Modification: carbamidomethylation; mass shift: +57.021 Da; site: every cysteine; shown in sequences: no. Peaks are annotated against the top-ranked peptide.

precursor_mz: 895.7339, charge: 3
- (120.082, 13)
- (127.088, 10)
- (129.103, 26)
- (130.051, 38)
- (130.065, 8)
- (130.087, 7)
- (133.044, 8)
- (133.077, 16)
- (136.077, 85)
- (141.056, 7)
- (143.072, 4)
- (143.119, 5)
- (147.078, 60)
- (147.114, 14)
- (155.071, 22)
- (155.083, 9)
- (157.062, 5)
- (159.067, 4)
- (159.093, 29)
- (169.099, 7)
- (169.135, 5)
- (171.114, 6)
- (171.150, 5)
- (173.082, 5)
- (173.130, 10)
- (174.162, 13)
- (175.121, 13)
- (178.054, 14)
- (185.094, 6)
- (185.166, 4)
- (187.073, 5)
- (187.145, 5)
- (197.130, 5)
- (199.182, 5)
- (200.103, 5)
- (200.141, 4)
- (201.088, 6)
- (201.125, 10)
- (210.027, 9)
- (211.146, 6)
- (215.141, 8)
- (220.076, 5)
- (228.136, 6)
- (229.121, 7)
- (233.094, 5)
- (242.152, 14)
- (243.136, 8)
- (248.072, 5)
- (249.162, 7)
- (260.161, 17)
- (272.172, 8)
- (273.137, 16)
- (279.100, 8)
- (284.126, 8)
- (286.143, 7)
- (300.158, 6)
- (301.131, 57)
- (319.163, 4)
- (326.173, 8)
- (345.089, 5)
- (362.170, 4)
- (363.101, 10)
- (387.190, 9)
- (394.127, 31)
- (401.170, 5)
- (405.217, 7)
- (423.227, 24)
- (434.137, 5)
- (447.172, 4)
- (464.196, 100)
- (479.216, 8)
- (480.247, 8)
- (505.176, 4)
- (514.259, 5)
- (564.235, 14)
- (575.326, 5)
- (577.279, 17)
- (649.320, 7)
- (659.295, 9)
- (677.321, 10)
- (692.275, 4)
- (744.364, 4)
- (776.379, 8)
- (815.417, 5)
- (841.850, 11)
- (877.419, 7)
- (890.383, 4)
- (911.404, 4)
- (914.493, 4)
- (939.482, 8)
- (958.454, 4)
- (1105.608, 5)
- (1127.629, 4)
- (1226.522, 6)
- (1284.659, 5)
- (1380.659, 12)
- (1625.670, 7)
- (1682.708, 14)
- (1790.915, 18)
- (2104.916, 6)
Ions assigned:
y1 147.078
y2 260.161
b2 248.072
b3 363.101
b4 434.137
b5 505.176
b13++ 692.275
b15 1625.670
b16 1682.708
b16++ 841.850
b17++ 890.383
b20 2104.916
y1-NH3 130.051
y2-H2O 242.152
y2-NH3 243.136
y12-H2O 1284.659
b3-H2O 345.089
a1 133.044
a2 220.076
int AAG 200.103
int EGP 284.126
int LEG 300.158
int PLD 326.173
int PPLD 423.227
int PHATHD 659.295
immonium Y 136.077
Assignment: CSDAAGYPHATHDLEGPPLDAYSIQ - 85%
Modifications: only the fixed ones; Precursor error: -0.5 ppm; Matched intensity: 33%; Organism: Homo sapiens; Peptide ends: one end was not made by the enzyme

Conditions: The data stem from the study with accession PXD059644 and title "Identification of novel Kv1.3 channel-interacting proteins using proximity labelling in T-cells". The origin of the sample is Homo sapiens. Proteins were cut into peptides with trypsin. Tandem mass spectra were obtained on Q Exactive. Charge deconvolution was applied to those fragments whose charge was readable.